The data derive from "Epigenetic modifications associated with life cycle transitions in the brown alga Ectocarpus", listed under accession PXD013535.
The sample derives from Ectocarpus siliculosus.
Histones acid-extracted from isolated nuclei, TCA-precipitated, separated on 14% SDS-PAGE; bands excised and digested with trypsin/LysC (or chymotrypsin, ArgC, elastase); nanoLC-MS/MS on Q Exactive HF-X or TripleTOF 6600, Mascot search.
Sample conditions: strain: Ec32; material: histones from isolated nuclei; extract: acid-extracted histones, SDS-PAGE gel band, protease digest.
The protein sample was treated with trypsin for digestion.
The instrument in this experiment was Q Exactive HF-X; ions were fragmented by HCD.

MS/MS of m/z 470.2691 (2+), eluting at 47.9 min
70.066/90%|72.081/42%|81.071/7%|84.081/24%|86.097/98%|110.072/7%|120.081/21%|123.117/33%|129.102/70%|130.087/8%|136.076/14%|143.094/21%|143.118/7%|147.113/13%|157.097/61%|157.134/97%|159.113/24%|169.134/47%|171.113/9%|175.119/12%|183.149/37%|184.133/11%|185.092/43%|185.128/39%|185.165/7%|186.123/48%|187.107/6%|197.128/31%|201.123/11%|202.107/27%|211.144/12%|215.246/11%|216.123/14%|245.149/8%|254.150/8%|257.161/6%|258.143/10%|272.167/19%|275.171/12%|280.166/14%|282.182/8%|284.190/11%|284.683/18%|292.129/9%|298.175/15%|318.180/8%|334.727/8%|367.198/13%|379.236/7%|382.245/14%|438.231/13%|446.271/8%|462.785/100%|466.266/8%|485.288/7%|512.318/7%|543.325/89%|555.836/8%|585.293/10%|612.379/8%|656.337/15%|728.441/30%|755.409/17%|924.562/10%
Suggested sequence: AIVAFYQK
ID confidence: 0.99
Lower-ranked matches: none close
Modifications: none; Theoretical neutral mass: 938.5226 Da; Matched intensity: 33%; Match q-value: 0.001; Protein match: 40S ribosomal protein S16 (Esi_0188_0002, D7FPA4); Protein positions: 91-98; Taxon: Ectocarpus siliculosus; Measured neutral mass: 938.524 Da; Order not fixed by the main ion series: A1-I2, A4-F5
Peak labels: y1 at 147.113 | y2 at 275.171 | y3 at 438.231 | y5 at 656.337 | y6 at 755.409 | b2 at 185.128 | y1-H2O at 129.102 | y1-NH3 at 130.087 | y2-H2O at 257.161 | y2-NH3 at 258.143 | a2 at 157.134 | int. VAF at 318.180 | V immonium at 72.081 | K-NH3 immonium at 84.081 | L/I immonium at 86.097 | F immonium at 120.081 | Y immonium at 136.076
Another precursor seems to contribute: SPISVPVGKPTLGR/3 at m/z 469.95, with y1 at 175.119 | b2 at 185.092 | b3 at 298.175 | y4 at 446.271 | y5 at 543.325 | y7 at 728.441 | y9 at 924.562